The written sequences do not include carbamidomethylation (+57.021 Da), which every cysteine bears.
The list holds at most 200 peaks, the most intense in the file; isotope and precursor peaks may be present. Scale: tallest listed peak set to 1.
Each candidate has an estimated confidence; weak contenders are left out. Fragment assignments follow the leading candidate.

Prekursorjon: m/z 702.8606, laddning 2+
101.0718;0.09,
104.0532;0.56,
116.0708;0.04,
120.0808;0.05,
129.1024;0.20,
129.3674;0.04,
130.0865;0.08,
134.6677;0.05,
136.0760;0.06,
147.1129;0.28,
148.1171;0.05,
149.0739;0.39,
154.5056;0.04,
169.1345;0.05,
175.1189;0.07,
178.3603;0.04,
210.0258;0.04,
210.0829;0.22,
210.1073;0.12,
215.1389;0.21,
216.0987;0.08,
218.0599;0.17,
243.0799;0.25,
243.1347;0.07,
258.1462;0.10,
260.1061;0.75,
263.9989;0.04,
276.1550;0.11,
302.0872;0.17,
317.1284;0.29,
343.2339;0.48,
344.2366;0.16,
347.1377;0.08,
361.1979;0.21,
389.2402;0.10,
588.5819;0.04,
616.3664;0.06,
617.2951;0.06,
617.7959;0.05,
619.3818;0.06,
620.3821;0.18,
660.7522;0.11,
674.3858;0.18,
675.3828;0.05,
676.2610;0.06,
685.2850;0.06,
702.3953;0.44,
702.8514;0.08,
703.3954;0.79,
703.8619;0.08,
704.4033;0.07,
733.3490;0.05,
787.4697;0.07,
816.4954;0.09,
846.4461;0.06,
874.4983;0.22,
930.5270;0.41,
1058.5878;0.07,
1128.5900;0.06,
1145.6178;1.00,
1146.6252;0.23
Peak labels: 147.1129 y1 | 276.1550 y2 | 389.2402 y3 | 616.3664 y5 | 930.5270 y8 | 1058.5878 y9 | 1145.6178 y10 | 260.1061 b2 | 347.1377 b3 | 129.1024 y1-H2O | 130.0865 y1-NH3 | 258.1462 y2-H2O | 1128.5900 y10-NH3 | 243.0799 b2-NH3 | 215.1389 internal IE-CO | 216.0987 internal QS | 243.1347 internal IE | 101.0718 immonium Q | 104.0532 immonium M | 148.1171 y1 isotope | 1146.6252 y10 isotope
What it could be:
1. MQSQNISNIIEK (confidence 99%)
PTMs: none
Theoretical neutral mass: 1403.7079 Da
Mass error: -0.9 ppm
Matched intensity: 47%
Backbone bonds with an ion: 7 of 11
Species: Liquorilactobacillus hordei
Neutral mass: 1403.707 Da
Stretches of unproven order: M1-Q2, N5-S7, N8-I9

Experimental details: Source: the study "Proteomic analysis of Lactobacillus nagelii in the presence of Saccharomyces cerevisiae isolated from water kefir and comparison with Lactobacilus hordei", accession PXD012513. The proteins underwent trypsin digestion. Mass spectrometer: Q Exactive HF. Fragmentation method: HCD.